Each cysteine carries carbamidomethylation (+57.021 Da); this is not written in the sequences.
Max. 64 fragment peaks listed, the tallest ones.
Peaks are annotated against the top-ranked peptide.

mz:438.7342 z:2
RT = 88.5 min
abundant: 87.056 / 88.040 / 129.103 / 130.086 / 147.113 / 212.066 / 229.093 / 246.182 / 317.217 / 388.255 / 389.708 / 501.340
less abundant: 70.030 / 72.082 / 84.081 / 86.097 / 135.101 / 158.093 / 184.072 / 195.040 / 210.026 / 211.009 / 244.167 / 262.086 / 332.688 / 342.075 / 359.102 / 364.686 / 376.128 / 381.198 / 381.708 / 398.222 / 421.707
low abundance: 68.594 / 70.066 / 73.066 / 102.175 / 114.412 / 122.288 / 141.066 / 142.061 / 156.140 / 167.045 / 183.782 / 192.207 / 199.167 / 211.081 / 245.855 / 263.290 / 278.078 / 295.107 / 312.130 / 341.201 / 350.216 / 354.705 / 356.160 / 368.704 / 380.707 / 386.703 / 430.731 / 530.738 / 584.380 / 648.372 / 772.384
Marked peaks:
147.113	y1+ +K
246.182	y2+ +V
317.217	y3+ +A
388.255	y4+ +A
501.340	y5+ +L
648.372	y6+ +M[Oxidation]
381.708	y7++ +N
229.093	b2+ +NN
376.128	b3+ +M[Oxidation]
129.103	y1-H2O+
130.086	y1-NH3+
584.380	y6-CH4SO+
211.081	b2-H2O+
212.066	b2-NH3+
312.130	b3-CH4SO+
359.102	b3-NH3+
87.056	a1+
262.086	int NM[Oxidation]
72.082	V immonium
84.081	K-NH3 immonium
86.097	L/I immonium
Candidate sequences: {"NNM[Oxidation]LAAVK": "near certain, 99%"}
PTMs: oxidation on M3
Precursor mass error: +0.4 ppm
Bond coverage: 7 of 7
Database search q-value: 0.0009
Organism: Helicobacter pylori

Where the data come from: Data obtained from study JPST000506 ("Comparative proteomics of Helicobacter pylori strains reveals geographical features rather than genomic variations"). Conditions of this sample: organism: Helicobacter pylori. Digestion: trypsin.